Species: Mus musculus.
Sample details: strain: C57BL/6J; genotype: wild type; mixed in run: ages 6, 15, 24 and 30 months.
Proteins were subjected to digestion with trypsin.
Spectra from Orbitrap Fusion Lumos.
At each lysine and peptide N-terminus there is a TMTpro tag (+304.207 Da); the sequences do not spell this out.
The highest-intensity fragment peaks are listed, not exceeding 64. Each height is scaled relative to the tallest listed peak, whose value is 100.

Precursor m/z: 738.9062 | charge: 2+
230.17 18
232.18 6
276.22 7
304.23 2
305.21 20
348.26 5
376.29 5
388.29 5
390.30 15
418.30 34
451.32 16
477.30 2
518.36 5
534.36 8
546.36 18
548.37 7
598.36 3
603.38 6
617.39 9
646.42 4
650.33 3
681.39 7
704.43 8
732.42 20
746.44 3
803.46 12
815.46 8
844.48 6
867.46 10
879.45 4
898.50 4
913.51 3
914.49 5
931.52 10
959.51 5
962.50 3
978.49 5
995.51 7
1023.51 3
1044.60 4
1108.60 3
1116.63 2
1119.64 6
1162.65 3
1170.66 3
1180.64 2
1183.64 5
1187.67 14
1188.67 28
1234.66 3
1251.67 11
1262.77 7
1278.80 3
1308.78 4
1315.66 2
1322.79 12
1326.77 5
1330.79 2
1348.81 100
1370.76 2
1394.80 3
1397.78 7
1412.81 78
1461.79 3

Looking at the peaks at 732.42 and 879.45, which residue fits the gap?
Observed 147.03, residue mass 147.04, matched to methionine (M) with oxidation.

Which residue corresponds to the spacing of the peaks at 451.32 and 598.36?
The peaks are 147.04 apart, matching methionine (M) with oxidation with residue mass 147.04.

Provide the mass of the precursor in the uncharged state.
Using (m/z − 1.00728) × 2, the mass is 1475.798 Da.

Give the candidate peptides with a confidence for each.
1. LQGEM[+15.9949]M[+15.9949]K, confident

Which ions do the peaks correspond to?
cleaved tag at 305.21, a1 at 390.30, b1 at 418.30, y1 at 451.32, a2 at 518.36, y2-64 at 534.36, b2 at 546.36, y2 at 598.36, b3 at 603.38, y3-64 at 681.39, a4 at 704.43, b4 at 732.42, b5-64 at 815.46, y5-64 at 867.46, b5 at 879.45, b6-64 at 962.50, y6-64 at 995.51

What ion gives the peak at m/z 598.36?
It is y2 at m/z 598.36: the last 2 residues (MK), charge 1+.

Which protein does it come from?
Vesicle-associated membrane protein-associated protein A (Vapa, Q9WV55), residues 182 to 188.

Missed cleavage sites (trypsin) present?
No missed sites.

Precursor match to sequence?
The m/z should be 738.9059 in theory, so the error is +0.4 ppm.